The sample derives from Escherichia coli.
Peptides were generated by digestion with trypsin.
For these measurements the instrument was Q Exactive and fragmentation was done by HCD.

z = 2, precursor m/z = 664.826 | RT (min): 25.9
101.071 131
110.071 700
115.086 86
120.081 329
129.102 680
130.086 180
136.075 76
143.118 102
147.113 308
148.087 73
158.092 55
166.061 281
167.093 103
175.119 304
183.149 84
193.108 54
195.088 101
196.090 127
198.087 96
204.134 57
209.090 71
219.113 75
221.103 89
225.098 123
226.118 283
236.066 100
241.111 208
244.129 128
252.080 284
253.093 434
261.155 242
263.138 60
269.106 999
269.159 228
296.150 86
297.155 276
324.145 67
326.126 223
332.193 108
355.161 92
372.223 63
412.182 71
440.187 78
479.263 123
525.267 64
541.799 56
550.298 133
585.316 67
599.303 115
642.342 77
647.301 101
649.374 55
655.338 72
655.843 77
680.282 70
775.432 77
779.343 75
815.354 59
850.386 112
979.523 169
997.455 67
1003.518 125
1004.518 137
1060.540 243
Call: MHGPQEVAFANK
Match probability: 99%
Elemental formula: C58H89N17O17S
Calculated mass: 1327.6343 Da
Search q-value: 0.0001
Protein's organism: Escherichia coli
Measured neutral mass: 1327.637 Da
Fragment annotation: {"y1": 147.113, "y2": 261.155, "y3": 332.193, "y4": 479.263, "y5": 550.298, "y9": 1003.518, "y10": 1060.540, "y11^2": 599.303, "b2": 269.106, "b3": 326.126, "b6": 680.282, "b7": 779.343, "b8": 850.386, "b9": 997.455, "y1-18": 129.102, "y1-17": 130.086, "y2-17": 244.129, "a2": 241.111, "internal-HG-28": 167.093, "internal-HG": 195.088, "internal-AF": 219.113, "internal-PQ": 226.118, "internal-PQE": 355.161, "internal-GPQE": 412.182, "internal-PQEVA": 525.267, "imm(Q)": 101.071, "imm(H)": 110.071, "imm(F)": 120.081, "y9 M+1": 1004.518}